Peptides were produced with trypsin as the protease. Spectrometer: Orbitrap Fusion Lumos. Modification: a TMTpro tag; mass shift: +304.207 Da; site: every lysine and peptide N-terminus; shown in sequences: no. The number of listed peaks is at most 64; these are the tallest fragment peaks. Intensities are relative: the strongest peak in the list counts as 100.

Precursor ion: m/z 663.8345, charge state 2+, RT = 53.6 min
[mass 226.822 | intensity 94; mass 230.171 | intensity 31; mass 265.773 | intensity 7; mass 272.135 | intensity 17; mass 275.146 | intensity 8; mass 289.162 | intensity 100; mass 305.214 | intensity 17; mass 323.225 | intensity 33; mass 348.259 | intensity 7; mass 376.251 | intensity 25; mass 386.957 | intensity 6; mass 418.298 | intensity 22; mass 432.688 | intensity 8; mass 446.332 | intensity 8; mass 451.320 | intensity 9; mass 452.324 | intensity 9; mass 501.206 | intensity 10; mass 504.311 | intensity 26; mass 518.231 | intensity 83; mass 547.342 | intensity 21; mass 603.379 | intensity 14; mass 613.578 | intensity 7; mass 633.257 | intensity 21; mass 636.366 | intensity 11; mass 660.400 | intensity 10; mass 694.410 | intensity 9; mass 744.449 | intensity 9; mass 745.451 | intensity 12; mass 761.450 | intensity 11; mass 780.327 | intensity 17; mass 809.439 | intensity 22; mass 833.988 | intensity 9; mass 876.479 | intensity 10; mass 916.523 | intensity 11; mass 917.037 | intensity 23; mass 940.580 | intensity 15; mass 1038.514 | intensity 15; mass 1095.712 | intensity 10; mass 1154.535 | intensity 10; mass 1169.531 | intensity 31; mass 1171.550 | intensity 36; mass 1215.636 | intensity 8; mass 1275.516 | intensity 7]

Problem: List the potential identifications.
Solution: LEFN[+0.9840]NDNR
Confidence in the match: 0.99

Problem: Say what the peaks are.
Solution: 289.162 -> y(2) | 518.231 -> y(4) | 633.257 -> y(5) | 780.327 -> y(6) | 418.298 -> b(1) | 547.342 -> b(2) | 694.410 -> b(3) | 809.439 -> b(4) | 1038.514 -> b(6) | 272.135 -> y(2)-NH3 | 501.206 -> y(4)-NH3 | 305.214 -> whole tag

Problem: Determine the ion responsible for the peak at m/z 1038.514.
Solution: The ion b(6) gives the peak at m/z 1038.514; it corresponds to the first 6 residues (LEFNND), charge 1+.